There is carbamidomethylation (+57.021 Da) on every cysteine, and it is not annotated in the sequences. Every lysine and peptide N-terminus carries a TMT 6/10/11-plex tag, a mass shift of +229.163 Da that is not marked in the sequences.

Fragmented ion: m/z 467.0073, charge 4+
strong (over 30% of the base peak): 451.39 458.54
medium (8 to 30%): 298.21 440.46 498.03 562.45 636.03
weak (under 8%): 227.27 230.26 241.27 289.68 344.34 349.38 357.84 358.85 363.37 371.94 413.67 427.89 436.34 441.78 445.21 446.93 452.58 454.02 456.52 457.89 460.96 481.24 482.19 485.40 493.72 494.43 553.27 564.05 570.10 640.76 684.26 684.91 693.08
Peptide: NHNFEDYALKR (confident, 99%)
Chemical formula: C78[13C]8H131N21[15N]2O23
Calculated mass: 1863.9997 Da
Error: +0.2 ppm
Matched intensity: 38%
Cleavages seen: 6 of 10
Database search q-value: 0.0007
From protein: DEAD-box ATP-dependent RNA helicase 6 (PAPYR_4172, A0ABQ8UKN7)
Species: Paratrimastix pyriformis
Order not shown by the fragments: Y7-R11
Matched peaks:
y7++ 562.45
y5++ 440.46
y8++ 636.03
y6++ 498.03
b3++ 298.21
b2 481.24
y9++ 693.08
b6++ 493.72
b5++ 436.34
b1 344.34
b2 M+1 482.19

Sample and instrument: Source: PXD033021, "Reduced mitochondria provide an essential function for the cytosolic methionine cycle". The sample comes from Paratrimastix pyriformis. Sample conditions: material: cells; tmt channels: differential centrifugation subcellular fractions (LOPIT). Peptides were produced with trypsin as the protease. Instrument: Orbitrap Fusion (fragmentation by CID). The fragment scans are low resolution (about ±0.5 m/z).